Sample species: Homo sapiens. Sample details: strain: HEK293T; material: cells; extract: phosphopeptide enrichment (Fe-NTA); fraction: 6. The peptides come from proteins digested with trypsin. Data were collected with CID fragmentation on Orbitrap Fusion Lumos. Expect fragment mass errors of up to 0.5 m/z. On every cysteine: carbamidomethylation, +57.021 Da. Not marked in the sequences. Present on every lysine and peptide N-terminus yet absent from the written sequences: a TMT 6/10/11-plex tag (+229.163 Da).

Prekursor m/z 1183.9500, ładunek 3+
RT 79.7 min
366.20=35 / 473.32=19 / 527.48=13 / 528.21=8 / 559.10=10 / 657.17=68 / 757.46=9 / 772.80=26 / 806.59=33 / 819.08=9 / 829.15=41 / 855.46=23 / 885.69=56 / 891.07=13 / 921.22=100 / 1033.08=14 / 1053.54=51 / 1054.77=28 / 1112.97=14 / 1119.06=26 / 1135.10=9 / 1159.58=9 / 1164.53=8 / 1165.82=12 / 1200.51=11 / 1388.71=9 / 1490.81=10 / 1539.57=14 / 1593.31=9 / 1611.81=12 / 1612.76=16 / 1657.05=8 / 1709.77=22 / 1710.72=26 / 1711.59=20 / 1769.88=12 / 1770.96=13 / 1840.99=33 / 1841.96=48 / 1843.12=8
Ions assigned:
473.32,y2
1053.54,y8
527.48,y8 2+
1388.71,y11
1612.76,y13
1709.77,y14
855.46,y14 2+
891.07,y15 2+
772.80,b11 2+
1657.05,b12
829.15,b12 2+
1769.88,b13
885.69,b13 2+
1840.99,b14
921.22,b14 2+
1165.82,b19 2+
1539.57,b26 2+
1611.81,y14-H3PO4
806.59,y14-H3PO4 2+
1033.08,b17-H3PO4 2+
1200.51,b20-H3PO4 2+
1710.72,y14 M+1
1770.96,b13 M+1
Suggested sequence: KADTTTPTPTAILAPGS[+79.9663]PAS[+79.9663]PPGSLEPK
Confidence in the match: 90%
Mods: phosphorylation on S17 and phosphorylation on S20
Calculated monoisotopic mass: 3548.8389 Da
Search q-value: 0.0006
Protein's organism: Homo sapiens
Order not shown by the fragments: K1-A11, G16-S17, P18-A19, P21-E26, P27-K28